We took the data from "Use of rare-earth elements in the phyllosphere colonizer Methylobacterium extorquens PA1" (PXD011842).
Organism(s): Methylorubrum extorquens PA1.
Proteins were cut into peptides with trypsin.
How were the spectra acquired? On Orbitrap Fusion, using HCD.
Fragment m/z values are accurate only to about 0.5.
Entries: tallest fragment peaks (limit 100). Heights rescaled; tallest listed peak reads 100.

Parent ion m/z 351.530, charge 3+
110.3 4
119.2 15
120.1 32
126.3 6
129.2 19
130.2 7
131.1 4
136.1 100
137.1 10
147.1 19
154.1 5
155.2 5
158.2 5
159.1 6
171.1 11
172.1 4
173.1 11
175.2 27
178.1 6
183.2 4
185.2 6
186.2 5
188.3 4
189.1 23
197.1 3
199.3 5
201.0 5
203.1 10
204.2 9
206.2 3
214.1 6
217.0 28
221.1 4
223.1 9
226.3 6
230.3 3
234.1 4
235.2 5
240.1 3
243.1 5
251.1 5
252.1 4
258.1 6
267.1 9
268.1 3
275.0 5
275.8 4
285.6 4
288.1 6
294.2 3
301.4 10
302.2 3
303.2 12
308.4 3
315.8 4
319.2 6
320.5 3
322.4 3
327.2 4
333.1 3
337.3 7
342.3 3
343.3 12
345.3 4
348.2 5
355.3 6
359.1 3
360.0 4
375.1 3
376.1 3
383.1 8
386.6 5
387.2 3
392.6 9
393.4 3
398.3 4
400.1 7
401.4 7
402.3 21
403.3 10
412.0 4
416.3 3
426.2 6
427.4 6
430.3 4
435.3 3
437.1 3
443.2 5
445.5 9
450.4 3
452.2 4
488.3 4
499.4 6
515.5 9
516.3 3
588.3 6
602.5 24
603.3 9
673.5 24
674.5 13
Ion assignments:
136.1 immonium Y
175.2 y1
673.5 y6
602.5 y5
402.3 y3
674.5 y6 isotope
303.2 y2
445.5 y8++
515.5 y4
223.1 a2
603.3 y5 isotope
251.1 b2
516.3 y4 isotope
Rank 1: YSEASLVKR
Match confidence: 0.99
Competing matches: none in contention
Mods: none; Calculated monoisotopic mass: 1051.5662 Da; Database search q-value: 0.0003; Protein: DNA topoisomerase 1 (topA, A0AAX3WAC4); Residues: 470-478; Protein's organism: Methylorubrum extorquens; Observed mass: 1051.568 Da